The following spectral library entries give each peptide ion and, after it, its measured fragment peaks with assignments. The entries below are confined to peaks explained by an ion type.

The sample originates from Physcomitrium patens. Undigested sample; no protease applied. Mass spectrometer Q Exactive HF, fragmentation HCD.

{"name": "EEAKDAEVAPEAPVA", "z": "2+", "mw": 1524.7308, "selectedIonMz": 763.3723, "peakList": [[169.097, 61, "int AP"], [169.133, 244, "int PV-CO"], [197.128, 492, "int PV"], [199.108, 43, "int PE-CO"], [201.087, 142, "int EA"], [227.103, 170, "int PE"], [241.082, 45, "b(2)-H2O+"], [268.165, 71, "y(3)-H2O+"], [286.176, 999, "y(3)+"], [298.140, 329, "int APE"], [357.214, 180, "y(4)+"], [369.177, 66, "int APEA"], [494.262, 80, "int PEAPV"], [555.241, 47, "b(5)-H2O+"], [565.300, 53, "y(6)-H2O+"], [583.310, 396, "y(6)+"], [585.269, 56, "b(11)++"], [620.789, 49, "b(12)++"], [626.279, 49, "b(6)-H2O+"], [644.289, 45, "b(6)+"], [654.347, 173, "y(7)+"], [669.315, 45, "b(13)++"], [755.321, 38, "b(7)-H2O+"], [854.391, 63, "b(8)-H2O+"], [872.402, 172, "b(8)+"], [925.427, 174, "b(9)-H2O+"], [943.437, 450, "b(9)+"], [1040.488, 39, "b(10)+"], [1151.523, 55, "b(11)-H2O+"], [1169.536, 100, "b(11)+"], [1222.560, 113, "b(12)-H2O+"], [1240.570, 431, "b(12)+"]]}
Confidence in the match: 99%

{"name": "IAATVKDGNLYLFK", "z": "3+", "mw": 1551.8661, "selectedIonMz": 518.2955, "peakList": [[130.086, 88, "y(1)-NH3+"], [136.076, 139, "imm Y"], [147.113, 144, "y(1)+"], [157.134, 559, "a(2)+"], [185.129, 532, "b(2)+"], [226.119, 113, "int AAT-H2O"], [228.171, 110, "a(3)+"], [244.130, 148, "int AAT"], [294.182, 374, "y(2)+"], [407.265, 154, "y(3)+"], [549.304, 224, "y(9)++"], [570.328, 147, "y(4)+"], [598.838, 185, "y(10)++"], [649.362, 231, "y(11)++"], [675.876, 211, "y(12)-H2O++"], [684.880, 896, "y(12)++"], [711.392, 213, "y(13)-H2O++"], [720.399, 999, "y(13)++"], [854.475, 175, "y(7)+"], [969.503, 466, "y(8)+"], [1097.597, 342, "y(9)+"]]}
Confidence in the match: 99%

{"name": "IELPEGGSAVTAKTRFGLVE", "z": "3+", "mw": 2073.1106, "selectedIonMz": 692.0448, "peakList": [[199.108, 32, "int PE-CO"], [200.140, 24, "int AK"], [211.144, 21, "int LP"], [215.139, 249, "a(2)+"], [227.103, 43, "int PE"], [243.134, 709, "b(2)+"], [247.129, 16, "y(2)+"], [341.146, 13, "int PEGG"], [356.219, 96, "b(3)+"], [499.217, 24, "int PEGGSA"], [573.642, 321, "y(17)+++"], [611.337, 91, "y(18)+++"], [718.398, 16, "y(14)++"], [718.903, 22, "y(14)++ M+1"], [746.911, 154, "y(15)++"], [811.432, 128, "y(16)++"], [821.452, 65, "y(7)+"], [850.953, 43, "y(17)-H2O++"], [851.455, 49, "y(17)-H2O++ M+1"], [859.958, 999, "y(17)++"], [907.491, 16, "y(18)-H2O++"], [916.501, 258, "y(18)++"], [949.547, 41, "y(8)+"], [972.017, 21, "y(19)-H2O++"], [981.021, 34, "y(19)++"], [981.520, 47, "y(19)++ M+1"], [1020.584, 51, "y(9)+"], [1121.631, 98, "y(10)+"], [1220.701, 39, "y(11)+"], [1291.737, 24, "y(12)+"], [1492.808, 30, "y(15)+"], [1621.844, 13, "y(16)+"]]}
Confidence in the match: 99%

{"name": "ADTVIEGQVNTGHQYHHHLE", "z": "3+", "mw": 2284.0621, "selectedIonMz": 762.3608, "peakList": [[173.128, 95, "int TV-CO"], [187.071, 81, "b(2)+"], [201.124, 90, "int TV"], [243.134, 46, "y(2)-H2O+"], [270.109, 309, "b(3)-H2O+"], [288.119, 359, "b(3)+"], [359.193, 100, "a(4)+"], [369.177, 327, "b(4)-H2O+"], [387.188, 209, "b(4)+"], [398.204, 187, "y(3)+"], [482.262, 56, "b(5)-H2O+"], [500.272, 55, "b(5)+"], [535.263, 88, "y(4)+"], [686.811, 77, "y(11)++"], [736.347, 88, "y(12)++"], [736.848, 92, "y(12)++ M+1"], [819.883, 171, "y(14)-H2O++"], [820.382, 202, "y(14)-H2O++ M+1"], [828.887, 582, "y(14)++"], [835.386, 71, "y(6)+"], [884.403, 226, "y(15)-H2O++"], [893.407, 714, "y(15)++"], [940.945, 55, "y(16)-H2O++"], [941.443, 122, "y(16)-NH3++"], [949.950, 999, "y(16)++"], [999.484, 163, "y(17)++"], [1050.010, 50, "y(18)++"], [1157.525, 54, "y(9)+"], [1372.615, 96, "y(11)+"]]}
Confidence in the match: 99%

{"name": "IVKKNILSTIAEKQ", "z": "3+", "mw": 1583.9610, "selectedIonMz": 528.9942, "peakList": [[147.076, 379, "y(1)+"], [185.128, 58, "int IA"], [185.165, 904, "a(2)+"], [189.087, 60, "int ST"], [213.160, 365, "b(2)+"], [258.145, 116, "y(2)-NH3+"], [275.172, 420, "y(2)+"], [294.671, 108, "y(5)++"], [329.182, 126, "int AEK"], [348.742, 121, "b(6)++"], [373.208, 78, "int STIA"], [386.204, 59, "y(3)-H2O+"], [404.214, 217, "y(3)+"], [405.284, 226, "b(7)++"], [442.267, 64, "int IAEK"], [475.251, 922, "y(4)+"], [484.324, 116, "int KKNI"], [490.319, 63, "b(9)-H2O++"], [499.324, 117, "b(9)++"], [522.991, 151, "p-H2O+++"], [583.393, 122, "b(5)+"], [588.336, 439, "y(5)+"], [591.384, 59, "b(11)++"], [622.866, 59, "y(11)++"], [655.907, 64, "b(12)++"], [677.907, 74, "y(12)-H2O++"], [678.401, 76, "y(12)-NH3++"], [686.911, 509, "y(12)++"], [689.382, 389, "y(6)+"], [696.477, 491, "b(6)+"], [719.952, 82, "b(13)++"], [736.445, 241, "y(13)++"], [758.403, 78, "y(7)-H2O+"], [776.414, 999, "y(7)+"], [809.559, 175, "b(7)+"], [889.497, 149, "y(8)+"], [896.591, 80, "b(8)+"], [979.629, 59, "b(9)-H2O+"], [997.639, 132, "b(9)+"], [1310.801, 64, "b(12)+"]]}
Confidence in the match: 99%